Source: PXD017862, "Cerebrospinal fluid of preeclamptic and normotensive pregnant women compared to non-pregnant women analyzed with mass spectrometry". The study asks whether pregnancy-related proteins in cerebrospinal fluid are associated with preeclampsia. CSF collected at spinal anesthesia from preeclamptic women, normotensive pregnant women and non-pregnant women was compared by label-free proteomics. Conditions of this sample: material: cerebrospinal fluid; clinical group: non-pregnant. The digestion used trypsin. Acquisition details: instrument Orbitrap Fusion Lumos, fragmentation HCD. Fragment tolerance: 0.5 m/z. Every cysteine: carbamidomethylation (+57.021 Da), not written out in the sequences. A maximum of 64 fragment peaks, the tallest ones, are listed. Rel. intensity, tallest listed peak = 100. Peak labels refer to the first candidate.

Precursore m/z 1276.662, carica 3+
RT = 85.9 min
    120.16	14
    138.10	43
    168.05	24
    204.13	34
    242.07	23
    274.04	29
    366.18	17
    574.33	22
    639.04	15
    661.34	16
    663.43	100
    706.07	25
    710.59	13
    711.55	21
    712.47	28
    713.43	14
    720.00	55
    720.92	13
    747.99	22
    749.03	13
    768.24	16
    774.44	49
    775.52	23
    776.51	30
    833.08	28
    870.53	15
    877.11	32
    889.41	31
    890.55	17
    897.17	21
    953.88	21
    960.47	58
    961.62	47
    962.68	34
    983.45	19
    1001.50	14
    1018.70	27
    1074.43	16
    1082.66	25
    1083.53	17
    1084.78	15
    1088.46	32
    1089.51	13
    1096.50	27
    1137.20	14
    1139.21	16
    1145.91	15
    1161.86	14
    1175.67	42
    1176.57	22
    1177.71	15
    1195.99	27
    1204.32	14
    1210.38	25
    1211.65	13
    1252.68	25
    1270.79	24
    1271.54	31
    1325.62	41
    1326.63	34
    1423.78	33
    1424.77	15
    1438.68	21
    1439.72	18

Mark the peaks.
y6 = 574.33 | y7 = 661.34 | y8 = 774.44 | y9 = 889.41 | y10 = 960.47 | y11 = 1088.46 | y12 = 1175.67 | y13 2+ = 639.04 | y14 = 1423.78 | y14 2+ = 712.47 | y15 2+ = 747.99 | y17 2+ = 877.11 | y20 2+ = 1018.70 | y21 2+ = 1082.66 | y22 2+ = 1139.21 | y23 2+ = 1195.99 | y24 2+ = 1252.68 | b8 = 983.45 | b9 = 1096.50 | b10 = 1210.38 | b11 = 1325.62 | b11 2+ = 663.43 | b12 = 1438.68 | b12 2+ = 720.00 | b13 2+ = 776.51 | b14 2+ = 833.08 | b15 2+ = 897.17 | parent-H2O 3+ = 1270.79 | F immonium = 120.16 | y8 iso1 = 775.52 | y9 iso1 = 890.55 | y11 iso1 = 1089.51 | y12 iso1 = 1176.57 | b11 iso1 = 1326.63 | y14 iso1 = 1424.77 | b12 iso1 = 1439.72

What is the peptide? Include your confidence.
{"FSISRDYNLNDILLQLGIEEAFTSKADLSGITGAR": "99%"}

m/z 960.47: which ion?
At m/z 960.47 the ion is y10, which denotes the last 10 residues (ADLSGITGAR), charge 1+.